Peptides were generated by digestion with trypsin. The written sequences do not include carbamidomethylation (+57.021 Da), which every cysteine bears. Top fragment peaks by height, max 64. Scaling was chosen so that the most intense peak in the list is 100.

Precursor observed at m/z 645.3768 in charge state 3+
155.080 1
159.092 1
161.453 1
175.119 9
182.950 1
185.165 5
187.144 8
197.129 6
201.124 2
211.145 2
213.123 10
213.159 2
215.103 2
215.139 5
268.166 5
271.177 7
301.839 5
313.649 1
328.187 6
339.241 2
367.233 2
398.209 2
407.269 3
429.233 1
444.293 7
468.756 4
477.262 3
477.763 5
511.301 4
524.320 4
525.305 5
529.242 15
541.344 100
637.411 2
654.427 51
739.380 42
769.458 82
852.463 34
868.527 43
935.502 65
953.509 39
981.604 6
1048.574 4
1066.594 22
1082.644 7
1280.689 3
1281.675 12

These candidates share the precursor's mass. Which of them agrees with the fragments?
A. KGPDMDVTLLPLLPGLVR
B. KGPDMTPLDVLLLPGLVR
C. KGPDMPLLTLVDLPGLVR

C
Matched fragment ions of the b and y series: 8 for A, 8 for B and 18 for C.

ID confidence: 99%
Assignments: 155.08 internal-GP; 175.12 y1; 185.17 internal-LV-CO; 187.14 internal-LT-CO; 197.13 internal-LT-H2O; 211.15 internal-PL; 213.16 internal-LV; 215.10 internal-VD; 215.14 internal-LT; 268.17 internal-LPG; 271.18 y5 2+; 313.65 b6 2+; 328.19 internal-LVD; 367.23 internal-PGLV; 398.21 b4; 429.23 internal-TLVD; 444.29 y4; 477.26 b9 2+; 524.32 y5-NH3; 529.24 b5; 541.34 y5; 637.41 y6-NH3; 654.43 y6; 739.38 b7; 769.46 y7; 852.46 b8; 868.53 y8; 935.50 b9-H2O; 953.51 b9; 981.60 y9; 1048.57 b10-H2O; 1066.59 b10; 1082.64 y10; 1280.69 b12